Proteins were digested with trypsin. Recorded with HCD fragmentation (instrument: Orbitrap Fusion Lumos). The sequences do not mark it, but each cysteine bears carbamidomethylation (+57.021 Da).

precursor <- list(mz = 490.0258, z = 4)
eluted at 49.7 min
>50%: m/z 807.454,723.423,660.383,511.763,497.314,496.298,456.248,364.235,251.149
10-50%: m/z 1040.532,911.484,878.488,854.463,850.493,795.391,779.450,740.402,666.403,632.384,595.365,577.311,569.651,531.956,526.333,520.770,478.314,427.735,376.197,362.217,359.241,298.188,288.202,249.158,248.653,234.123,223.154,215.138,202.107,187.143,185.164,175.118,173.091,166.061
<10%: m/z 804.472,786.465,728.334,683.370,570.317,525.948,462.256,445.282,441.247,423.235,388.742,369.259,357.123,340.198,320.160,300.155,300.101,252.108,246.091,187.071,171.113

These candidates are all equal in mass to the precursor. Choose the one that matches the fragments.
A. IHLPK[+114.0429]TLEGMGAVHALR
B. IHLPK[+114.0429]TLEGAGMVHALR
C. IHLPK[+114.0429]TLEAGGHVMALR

A.

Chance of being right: 99%
Marked peaks:
m/z 171.113: internal AV
m/z 175.118: y1
m/z 187.071: internal EG
m/z 187.143: internal TL-CO
m/z 215.138: internal TL
m/z 223.154: a2
m/z 246.091: internal GMG
m/z 248.653: y4^2
m/z 251.149: b2
m/z 288.202: y2
m/z 298.188: y5^2
m/z 300.155: internal LEG
m/z 340.198: internal PK[+114.0429]
m/z 359.241: y3
m/z 362.217: y7^2
m/z 364.235: b3
m/z 423.235: internal PK[+114.0429]T-H2O
m/z 427.735: y8^2
m/z 441.247: internal PK[+114.0429]T
m/z 456.248: y9^2
m/z 496.298: y4
m/z 511.763: y10-H2O^2
m/z 520.770: y10^2
m/z 531.956: y14^3
m/z 569.651: y15^3
m/z 577.311: y11^2
m/z 595.365: y5
m/z 666.403: y6
m/z 683.370: internal PK[+114.0429]TLE
m/z 723.423: y7
m/z 740.402: y13-NH3^2
m/z 786.465: b6-H2O
m/z 804.472: b6
m/z 854.463: y8
m/z 911.484: y9
m/z 1040.532: y10